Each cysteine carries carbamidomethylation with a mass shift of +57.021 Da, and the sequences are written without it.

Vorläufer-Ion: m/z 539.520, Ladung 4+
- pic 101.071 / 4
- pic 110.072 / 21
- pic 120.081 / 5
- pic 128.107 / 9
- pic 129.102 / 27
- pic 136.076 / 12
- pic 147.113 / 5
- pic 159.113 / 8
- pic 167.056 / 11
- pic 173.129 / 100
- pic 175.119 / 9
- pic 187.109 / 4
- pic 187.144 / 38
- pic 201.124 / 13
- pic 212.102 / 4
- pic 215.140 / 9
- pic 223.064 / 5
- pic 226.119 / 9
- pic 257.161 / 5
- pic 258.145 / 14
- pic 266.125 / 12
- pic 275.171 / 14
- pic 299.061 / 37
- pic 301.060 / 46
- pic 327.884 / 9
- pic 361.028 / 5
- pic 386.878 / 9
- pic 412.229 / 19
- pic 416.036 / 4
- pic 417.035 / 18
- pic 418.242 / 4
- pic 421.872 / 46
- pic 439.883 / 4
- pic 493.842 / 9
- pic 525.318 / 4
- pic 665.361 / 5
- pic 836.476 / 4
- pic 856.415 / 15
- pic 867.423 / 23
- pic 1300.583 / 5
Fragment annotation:
* 173.13 = a2
* 129.10 = y1-H2O
* 110.07 = imm(H)
* 412.23 = y3
* 856.42 = y15^2+
* 258.15 = b3
* 275.17 = y2
* 201.12 = b2
* 147.11 = y1
* 257.16 = y2-H2O
* 525.32 = y4
* 418.24 = y7^2+
* 101.07 = imm(Q)
Suggested sequence: SIGSVSCDGRDVSPNVIHQK [0.90]
PTMs: only the fixed ones; Elemental formula: C88H147N29O32S; Theoretical neutral mass: 2154.0488 Da; Share of listed intensity explained: 41%; Bond coverage: 8 of 19; Protein match: Tetraspanin-16 (TSPAN16, Q9UKR8); Residues: 182-201; Taxon: Homo sapiens

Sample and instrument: This sample is of Homo sapiens origin. Part of the Human Proteome Project chromosome-centric effort to find missing proteins in ejaculated human spermatozoa. Sperm proteins were fractionated and analysed by shotgun LC-MS/MS, with candidate missing proteins validated by targeted LC-SRM and antibody-based methods. Proteins were subjected to digestion with trypsin. Tandem mass spectra were obtained by HCD.